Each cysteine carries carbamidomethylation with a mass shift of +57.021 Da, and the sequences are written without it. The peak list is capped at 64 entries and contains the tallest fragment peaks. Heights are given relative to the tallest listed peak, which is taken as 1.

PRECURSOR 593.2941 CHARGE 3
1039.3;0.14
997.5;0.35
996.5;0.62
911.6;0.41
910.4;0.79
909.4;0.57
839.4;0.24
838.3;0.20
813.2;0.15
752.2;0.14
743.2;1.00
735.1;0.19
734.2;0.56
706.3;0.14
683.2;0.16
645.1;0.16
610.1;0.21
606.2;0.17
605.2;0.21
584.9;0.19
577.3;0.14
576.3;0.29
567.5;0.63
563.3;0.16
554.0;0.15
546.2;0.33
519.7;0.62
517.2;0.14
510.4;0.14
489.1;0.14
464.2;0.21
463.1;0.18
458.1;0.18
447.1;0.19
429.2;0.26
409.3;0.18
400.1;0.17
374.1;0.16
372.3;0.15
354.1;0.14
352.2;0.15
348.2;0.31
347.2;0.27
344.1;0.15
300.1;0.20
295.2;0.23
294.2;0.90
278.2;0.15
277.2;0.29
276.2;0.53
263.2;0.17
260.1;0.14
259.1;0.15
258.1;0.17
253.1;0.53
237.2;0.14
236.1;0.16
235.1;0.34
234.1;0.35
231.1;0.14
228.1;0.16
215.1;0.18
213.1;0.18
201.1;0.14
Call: RTISFEFDHVHDFK - 99%
Formula: C82H116N22O23 | Precursor mass error: +1.2 ppm | Cleavages seen: 9 of 13 | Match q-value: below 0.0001 | Stretches of unproven order: R1-T2, I3-S4, F7-D8, F13-K14
Assignments: b12++ at 743.2 | y2 at 294.2 | b9++ at 567.5 | b8 at 996.5 | b6 at 734.2 | y2-H2O at 276.2 | b8 isotope at 997.5 | y4 at 546.2 | b5 at 605.2 | b6 isotope at 735.1 | b4 at 458.1 | y3 at 409.3 | b2 at 258.1 | y5 at 645.1 | b3-NH3 at 354.1

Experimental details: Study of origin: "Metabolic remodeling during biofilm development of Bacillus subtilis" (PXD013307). The sample is from Bacillus subtilis subsp. subtilis NCIB 3610 = ATCC 6051 = DSM 10. Experimental condition: strain: NCIB 3610; material: pellicle biofilm cells; time: 28 h. Proteins were subjected to digestion with trypsin. Note that fragmentation was by HCD. Fragment m/z values are accurate only to about 0.5.